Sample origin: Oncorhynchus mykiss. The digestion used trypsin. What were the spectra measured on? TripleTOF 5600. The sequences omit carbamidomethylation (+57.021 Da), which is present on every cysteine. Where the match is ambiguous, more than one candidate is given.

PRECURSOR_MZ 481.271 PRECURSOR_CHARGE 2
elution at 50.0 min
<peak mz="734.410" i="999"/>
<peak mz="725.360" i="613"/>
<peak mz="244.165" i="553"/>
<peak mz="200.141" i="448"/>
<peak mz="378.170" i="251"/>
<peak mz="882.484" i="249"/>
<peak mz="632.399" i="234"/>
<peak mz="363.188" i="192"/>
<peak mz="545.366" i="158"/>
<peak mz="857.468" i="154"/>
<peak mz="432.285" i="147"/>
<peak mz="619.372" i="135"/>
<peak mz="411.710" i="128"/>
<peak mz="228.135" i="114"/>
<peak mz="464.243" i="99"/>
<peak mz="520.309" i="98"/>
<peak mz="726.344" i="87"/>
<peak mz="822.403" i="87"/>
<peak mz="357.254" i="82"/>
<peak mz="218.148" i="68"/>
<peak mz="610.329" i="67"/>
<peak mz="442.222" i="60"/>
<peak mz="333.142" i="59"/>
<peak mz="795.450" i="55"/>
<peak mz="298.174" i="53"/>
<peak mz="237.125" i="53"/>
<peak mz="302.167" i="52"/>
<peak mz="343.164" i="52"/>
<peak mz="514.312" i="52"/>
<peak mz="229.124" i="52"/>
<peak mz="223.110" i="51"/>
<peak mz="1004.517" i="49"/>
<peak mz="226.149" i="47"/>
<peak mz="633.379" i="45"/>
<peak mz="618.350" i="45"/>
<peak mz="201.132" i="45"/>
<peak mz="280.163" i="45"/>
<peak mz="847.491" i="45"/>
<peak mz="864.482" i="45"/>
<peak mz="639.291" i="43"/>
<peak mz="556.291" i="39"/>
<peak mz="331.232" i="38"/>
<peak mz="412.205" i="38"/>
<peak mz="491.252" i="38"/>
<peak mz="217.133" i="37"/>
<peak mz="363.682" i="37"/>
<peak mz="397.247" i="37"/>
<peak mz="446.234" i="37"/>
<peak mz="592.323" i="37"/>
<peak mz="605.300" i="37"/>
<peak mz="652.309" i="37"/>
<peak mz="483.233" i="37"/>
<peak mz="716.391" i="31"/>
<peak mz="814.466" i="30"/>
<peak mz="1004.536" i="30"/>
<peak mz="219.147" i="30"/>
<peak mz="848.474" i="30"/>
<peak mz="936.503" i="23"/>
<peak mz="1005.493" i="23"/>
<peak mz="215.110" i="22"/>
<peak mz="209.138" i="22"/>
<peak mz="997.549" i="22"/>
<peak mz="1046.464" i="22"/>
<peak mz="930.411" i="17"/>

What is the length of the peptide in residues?
Length: 8 residues.

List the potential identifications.
NIDVYIPK
Match confidence: 0.99
Alternative assignments: none in contention

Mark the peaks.
y2 (244.165) | y3 (357.254) | y4 (520.309) | y5 (619.372) | y6 (734.410) | y7 (847.491) | b2 (228.135) | b3 (343.164) | b4 (442.222) | b5 (605.300) | y6-H2O (716.391) | a2 (200.141) | int IDVY (491.252)

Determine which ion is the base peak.
The identity of the m/z 734.410 peak is y6: the last 6 residues (DVYIPK), charge 1+.

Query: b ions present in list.
b2, b3, b4 and b5.

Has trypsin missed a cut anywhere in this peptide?
Zero.